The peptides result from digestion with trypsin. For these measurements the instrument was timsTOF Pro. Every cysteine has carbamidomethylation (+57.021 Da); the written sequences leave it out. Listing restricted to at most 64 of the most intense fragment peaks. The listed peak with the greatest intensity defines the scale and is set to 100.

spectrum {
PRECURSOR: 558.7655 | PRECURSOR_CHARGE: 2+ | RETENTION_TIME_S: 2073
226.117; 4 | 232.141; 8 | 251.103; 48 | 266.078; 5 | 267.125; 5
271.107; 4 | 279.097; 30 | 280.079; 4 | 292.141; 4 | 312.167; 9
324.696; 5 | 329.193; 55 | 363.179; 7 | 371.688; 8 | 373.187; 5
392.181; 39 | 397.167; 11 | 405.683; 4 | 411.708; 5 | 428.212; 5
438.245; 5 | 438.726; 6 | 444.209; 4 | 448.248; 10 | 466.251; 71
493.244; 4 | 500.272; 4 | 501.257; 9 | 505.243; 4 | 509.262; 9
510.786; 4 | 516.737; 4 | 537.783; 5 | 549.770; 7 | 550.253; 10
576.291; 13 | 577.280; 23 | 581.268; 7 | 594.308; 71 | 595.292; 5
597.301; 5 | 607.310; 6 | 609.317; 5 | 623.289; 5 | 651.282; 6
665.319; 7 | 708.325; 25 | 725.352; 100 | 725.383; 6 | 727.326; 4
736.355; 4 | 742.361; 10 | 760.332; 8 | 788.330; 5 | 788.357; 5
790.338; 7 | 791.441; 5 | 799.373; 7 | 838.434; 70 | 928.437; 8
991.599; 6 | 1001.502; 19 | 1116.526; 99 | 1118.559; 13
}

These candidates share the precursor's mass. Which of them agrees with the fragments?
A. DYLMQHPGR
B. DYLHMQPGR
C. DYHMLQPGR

Choose A, DYLMQHPGR.

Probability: 99%
Annotation: 232.14 is y2; 329.19 is y3; 466.25 is y4; 594.31 is y5; 725.35 is y6; 363.18 is y6++; 838.43 is y7; 1001.50 is y8; 501.26 is y8++; 279.10 is b2; 392.18 is b3; 651.28 is b5; 788.33 is b6; 312.17 is y3-NH3; 577.28 is y5-NH3; 708.33 is y6-NH3; 251.10 is a2; 623.29 is a5; 550.25 is parent-NH3++; 1116.53 is parent; 292.14 is HPG internal; 373.19 is LMQ internal; 397.17 is MQH internal